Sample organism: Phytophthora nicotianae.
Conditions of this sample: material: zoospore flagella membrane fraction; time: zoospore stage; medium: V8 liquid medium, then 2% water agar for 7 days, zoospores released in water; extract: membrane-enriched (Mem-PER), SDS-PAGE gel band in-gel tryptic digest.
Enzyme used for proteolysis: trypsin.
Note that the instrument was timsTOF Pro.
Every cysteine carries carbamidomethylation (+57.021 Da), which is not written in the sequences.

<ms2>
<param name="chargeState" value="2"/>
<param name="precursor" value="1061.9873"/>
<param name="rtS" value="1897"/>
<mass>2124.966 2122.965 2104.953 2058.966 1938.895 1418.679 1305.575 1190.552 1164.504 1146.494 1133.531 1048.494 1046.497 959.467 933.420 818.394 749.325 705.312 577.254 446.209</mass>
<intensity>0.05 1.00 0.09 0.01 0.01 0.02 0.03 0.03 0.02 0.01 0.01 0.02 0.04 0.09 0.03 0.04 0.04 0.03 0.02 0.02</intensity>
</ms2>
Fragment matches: 749.325 (y6), 959.467 (y8 +PI), 1046.497 (y9 +S), 1133.531 (y10 +S), 1190.552 (y11 +G), 1305.575 (y12 +D), 1418.679 (y13 +L), 446.209 (b4), 577.254 (b5 +M), 705.312 (b6 +Q), 818.394 (b7 +L), 933.420 (b8 +D), 1164.504 (b11 +GSS), 1146.494 (b11-H2O), 2122.965 (precursor)
Best match: ANM[Oxidation]LMQLDGSSPICEDIGR
Certainty: 0.95
Alternative assignments: ANMLM[Oxidation]QLDGSSPICEDIGR 0.05
Same sequence; the site is what is uncertain.
Precursor error: +5.1 ppm
Explained intensity: 88%
Measured neutral mass: 2121.960 Da
Order taken from the database: A1-L4, P12-I13, C14-R19